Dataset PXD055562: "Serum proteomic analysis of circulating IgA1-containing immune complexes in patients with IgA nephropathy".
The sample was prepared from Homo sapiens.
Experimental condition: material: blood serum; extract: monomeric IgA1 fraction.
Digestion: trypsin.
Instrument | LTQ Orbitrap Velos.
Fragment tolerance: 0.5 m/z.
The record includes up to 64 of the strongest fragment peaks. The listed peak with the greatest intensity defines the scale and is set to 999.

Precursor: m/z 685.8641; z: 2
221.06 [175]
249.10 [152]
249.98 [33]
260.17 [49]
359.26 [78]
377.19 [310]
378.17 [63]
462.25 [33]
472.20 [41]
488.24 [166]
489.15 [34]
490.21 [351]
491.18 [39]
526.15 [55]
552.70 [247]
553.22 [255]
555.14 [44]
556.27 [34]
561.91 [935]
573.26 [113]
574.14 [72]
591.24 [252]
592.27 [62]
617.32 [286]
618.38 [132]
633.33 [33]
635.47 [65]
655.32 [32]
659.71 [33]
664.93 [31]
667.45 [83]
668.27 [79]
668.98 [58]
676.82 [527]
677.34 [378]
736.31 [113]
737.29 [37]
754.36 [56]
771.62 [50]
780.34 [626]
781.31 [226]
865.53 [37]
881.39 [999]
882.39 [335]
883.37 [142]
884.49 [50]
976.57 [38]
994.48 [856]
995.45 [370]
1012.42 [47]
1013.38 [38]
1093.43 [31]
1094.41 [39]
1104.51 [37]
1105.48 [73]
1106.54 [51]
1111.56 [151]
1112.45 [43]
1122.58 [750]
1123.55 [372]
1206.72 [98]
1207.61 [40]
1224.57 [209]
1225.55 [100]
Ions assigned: 260.17 y2 +LK; 359.26 y3 +V; 488.24 y4 +E; 617.32 y5 +E; 780.34 y6 +Y; 881.39 y7 +T; 994.48 y8 +L; 1122.58 y9 +Q; 561.91 y9++; 635.47 y10++ +F; 249.10 b2 +TF; 377.19 b3 +Q; 490.21 b4 +L; 591.24 b5 +T; 754.36 b6 +Y; 1012.42 b8 +EE; 1111.56 b9 +V; 1224.57 b10 +L; 976.57 y8-H2O; 1104.51 y9-H2O; 1105.48 y9-NH3; 472.20 b4-H2O; 573.26 b5-H2O; 736.31 b6-H2O; 1093.43 b9-H2O; 1094.41 b9-NH3; 221.06 a2; 462.25 a4; 676.82 prec-H2O++; 378.17 b3 isotope; 489.15 y4 isotope; 491.18 b4 isotope; 592.27 b5 isotope; 618.38 y5 isotope; 781.31 y6 isotope; 882.39 y7 isotope; 995.45 y8 isotope; 1013.38 b8 isotope; 1106.54 y9-NH3 isotope; 1112.45 b9 isotope; 1123.55 y9 isotope; 1225.55 b10 isotope
Sequences that fit: {"TFQLTYEEVLK": "99%"}
PTMs: none
Formula: C64H99N13O20
Calculated mass: 1369.7129 Da
Precursor mass error: +0.5 ppm
Intensity explained: 83%
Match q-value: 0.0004
Protein match: Inter-alpha-trypsin inhibitor heavy chain H1 (ITIH1, P19827)
Protein positions: 159-169
Organism: Homo sapiens
Observed mass: 1369.714 Da
Order not fixed by the main ion series: none